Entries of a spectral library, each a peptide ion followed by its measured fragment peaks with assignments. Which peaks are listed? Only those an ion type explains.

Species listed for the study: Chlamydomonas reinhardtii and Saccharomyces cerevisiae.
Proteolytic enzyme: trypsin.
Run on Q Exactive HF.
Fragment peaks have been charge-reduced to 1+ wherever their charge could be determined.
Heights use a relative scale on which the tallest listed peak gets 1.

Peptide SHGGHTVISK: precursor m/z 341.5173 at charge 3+
72.081:0.247 [imm(V)]
74.060:0.263 [y(1)^2+]
84.081:0.789 [imm(K-NH3)]
86.097:0.270 [imm(L/I)]
110.071:0.382 [imm(H)]
129.103:1.000 [y(1)-H2O]
130.086:0.340 [y(1)-NH3]
147.113:0.586 [y(1)]
197.103:0.247 [a(2)]
216.134:0.165 [y(2)-H2O]
225.098:0.555 [b(2)]
234.144:0.539 [y(2)]
238.604:0.231 [b(5)^2+]
347.227:0.247 [y(3)]
446.301:0.169 [y(4)]
476.198:0.175 [b(5)]
Probability: 99%

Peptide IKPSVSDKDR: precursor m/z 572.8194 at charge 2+
84.082:0.064 [imm(K-NH3)]
86.097:0.040 [imm(L/I)]
157.097:0.018 [int PS-CO]
167.082:0.014 [int PS-H2O]
175.119:0.140 [y(1)]
185.093:0.034 [int PS]
242.187:0.054 [b(2)]
290.147:0.015 [y(2)]
418.243:0.048 [y(3)]
443.229:0.014 [y(8)-H2O^2+]
533.269:0.016 [y(4)]
620.300:0.059 [y(5)]
719.368:0.026 [y(6)]
806.402:0.080 [y(7)]
885.439:0.021 [y(8)-H2O]
903.452:1.000 [y(8)]
1031.543:0.063 [y(9)]
Probability: 99%

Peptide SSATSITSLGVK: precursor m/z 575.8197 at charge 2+
84.081:0.228 [imm(K-NH3)]
86.097:0.960 [imm(L/I)]
129.102:0.616 [y(1)-H2O]
130.087:0.167 [y(1)-NH3]
145.097:0.197 [int AT-CO]
147.077:0.467 [a(2)]
147.113:0.405 [y(1)]
157.061:0.595 [b(2)-H2O]
173.092:0.231 [int AT]
175.072:0.586 [b(2)]
201.123:0.168 [int SI]
228.098:0.760 [b(3)-H2O]
303.203:0.305 [y(3)]
503.317:0.303 [y(5)]
532.299:0.197 [y(11)^2+]
604.368:1.000 [y(6)]
717.453:0.526 [y(7)]
804.485:0.990 [y(8)]
905.532:0.723 [y(9)]
958.557:0.200 [y(10)-H2O]
976.567:0.332 [y(10)]
Probability: 99%

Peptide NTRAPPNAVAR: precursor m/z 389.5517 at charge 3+
87.056:0.197 [a(1)]
112.087:0.138 [imm(R-NH3)]
143.118:0.135 [int AV-CO]
158.092:0.161 [y(1)-NH3]
171.113:0.113 [int AV]
175.119:0.788 [y(1)]
222.122:0.185 [b(4)^2+]
229.130:0.168 [y(2)-NH3]
246.156:0.724 [y(2)]
345.223:0.512 [y(3)]
372.199:0.343 [b(3)]
415.240:0.165 [a(4)]
416.261:0.636 [y(4)]
426.208:0.222 [b(4)-NH3]
443.236:1.000 [b(4)]
512.294:0.202 [a(5)]
513.279:0.148 [y(5)-NH3]
523.262:0.164 [b(5)-NH3]
530.304:0.509 [y(5)]
540.289:0.580 [b(5)]
610.329:0.248 [y(6)-NH3]
627.357:0.318 [y(6)]
751.383:0.186 [b(7)]
Probability: 99%